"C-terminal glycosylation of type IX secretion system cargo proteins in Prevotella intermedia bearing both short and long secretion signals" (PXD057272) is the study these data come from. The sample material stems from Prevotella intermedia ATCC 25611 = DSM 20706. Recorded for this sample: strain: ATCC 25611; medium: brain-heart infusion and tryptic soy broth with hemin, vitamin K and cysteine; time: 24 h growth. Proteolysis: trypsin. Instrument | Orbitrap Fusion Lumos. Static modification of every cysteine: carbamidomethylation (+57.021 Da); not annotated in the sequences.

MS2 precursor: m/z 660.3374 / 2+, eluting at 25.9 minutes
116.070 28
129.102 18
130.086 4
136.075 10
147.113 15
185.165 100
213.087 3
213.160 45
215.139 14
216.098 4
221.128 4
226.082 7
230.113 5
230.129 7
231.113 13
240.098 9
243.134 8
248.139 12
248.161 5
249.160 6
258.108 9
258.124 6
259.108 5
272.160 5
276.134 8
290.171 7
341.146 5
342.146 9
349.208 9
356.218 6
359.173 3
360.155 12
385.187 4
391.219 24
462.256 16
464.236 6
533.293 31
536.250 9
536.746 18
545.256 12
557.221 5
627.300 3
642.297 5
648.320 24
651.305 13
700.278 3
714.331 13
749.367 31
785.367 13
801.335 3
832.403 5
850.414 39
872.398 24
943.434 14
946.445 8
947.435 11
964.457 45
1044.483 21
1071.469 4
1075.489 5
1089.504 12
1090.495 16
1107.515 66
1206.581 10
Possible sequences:
1. IVE(+14.02)NTTDAATE(+14.02)K (90%)
Modified residues: methylation on E3 and methylation on E11
Formula: C55H94N14O23
Precursor error: -1.0 ppm
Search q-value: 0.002
Precursor neutral mass: 1318.660 Da
Order taken from the database: none
Annotation: 147.11 [y_1] | 290.17 [y_2] | 391.22 [y_3] | 462.26 [y_4] | 533.29 [y_5] | 648.32 [y_6] | 749.37 [y_7] | 850.41 [y_8] | 964.46 [y_9] | 1107.52 [y_10] | 1206.58 [y_11] | 213.16 [b_2] | 356.22 [b_3] | 129.10 [y_1-H2O] | 130.09 [y_1-NH3] | 272.16 [y_2-H2O] | 832.40 [y_8-H2O] | 946.45 [y_9-H2O] | 947.44 [y_9-NH3] | 1089.50 [y_10-H2O] | 1090.50 [y_10-NH3] | 545.26 [y_10-H2O^2] | 185.17 [a_2] | 215.14 [internal VE(+14.02)-CO] | 216.10 [internal NT] | 230.11 [internal E(+14.02)N-CO] | 240.10 [internal E(+14.02)N-H2O] | 243.13 [internal VE(+14.02)] | 258.11 [internal E(+14.02)N]